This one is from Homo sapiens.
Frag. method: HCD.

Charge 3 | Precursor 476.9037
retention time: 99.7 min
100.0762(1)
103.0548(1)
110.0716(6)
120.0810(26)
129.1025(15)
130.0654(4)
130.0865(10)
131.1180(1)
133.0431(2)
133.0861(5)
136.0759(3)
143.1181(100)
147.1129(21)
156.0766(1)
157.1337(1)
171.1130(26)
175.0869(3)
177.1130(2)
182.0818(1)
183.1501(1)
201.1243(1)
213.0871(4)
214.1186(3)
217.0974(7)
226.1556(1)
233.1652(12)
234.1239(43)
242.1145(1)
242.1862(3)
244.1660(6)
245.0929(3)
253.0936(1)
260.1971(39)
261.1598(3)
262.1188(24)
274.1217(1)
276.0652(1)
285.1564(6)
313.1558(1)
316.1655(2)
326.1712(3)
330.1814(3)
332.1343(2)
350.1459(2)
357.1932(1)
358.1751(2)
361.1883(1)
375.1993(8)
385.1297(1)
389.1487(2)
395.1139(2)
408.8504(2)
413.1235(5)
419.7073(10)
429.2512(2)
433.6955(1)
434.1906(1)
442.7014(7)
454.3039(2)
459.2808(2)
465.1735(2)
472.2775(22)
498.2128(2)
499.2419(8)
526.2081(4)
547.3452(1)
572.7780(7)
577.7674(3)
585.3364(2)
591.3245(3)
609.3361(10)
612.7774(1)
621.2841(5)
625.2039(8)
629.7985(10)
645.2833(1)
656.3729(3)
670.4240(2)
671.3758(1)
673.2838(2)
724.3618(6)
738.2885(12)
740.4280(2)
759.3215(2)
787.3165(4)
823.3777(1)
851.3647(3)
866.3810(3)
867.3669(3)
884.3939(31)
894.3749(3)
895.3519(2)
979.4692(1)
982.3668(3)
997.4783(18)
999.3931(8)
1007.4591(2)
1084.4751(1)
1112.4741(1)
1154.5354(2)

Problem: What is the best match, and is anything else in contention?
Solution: AVNFIC[Carbamidomethyl]DHPDIK
P(correct): 99%

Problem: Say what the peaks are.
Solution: immonium H 110.0716 | immonium F 120.0810 | y1-H2O 129.1025 | y1-NH3 130.0865 | immonium C(cam) 133.0431 | a2 143.1181 | y1 147.1129 | b2 171.1130 | internal-PD 213.0871 | internal-VN 214.1186 | internal-FI-CO 233.1652 | internal-NF-CO 234.1239 | y2-H2O 242.1862 | internal-DH 253.0936 | y2 260.1971 | internal-FI 261.1598 | internal-NF 262.1188 | internal-IC[Carbamidomethyl] 274.1217 | internal-C[Carbamidomethyl]D 276.0652 | b3 285.1564 | internal-PDI 326.1712 | internal-DHP 350.1459 | internal-VNF 361.1883 | internal-IC[Carbamidomethyl]D 389.1487 | internal-C[Carbamidomethyl]DH 413.1235 | y7-H2O^2+ 433.6955 | y7-NH3^2+ 434.1906 | y7^2+ 442.7014 | internal-DHPD 465.1735 | y4 472.2775 | y8^2+ 499.2419 | internal-IC[Carbamidomethyl]DH 526.2081 | y9^2+ 572.7780 | y5-H2O 591.3245 | y5 609.3361 | y10-NH3^2+ 621.2841 | y10^2+ 629.7985 | y6 724.3618 | y7-H2O 866.3810 | y7-NH3 867.3669 | y7 884.3939 | y8-H2O 979.4692 | y8 997.4783

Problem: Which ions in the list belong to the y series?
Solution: y1, y2, y4, y5, y6, y7, y8, y9 and y10.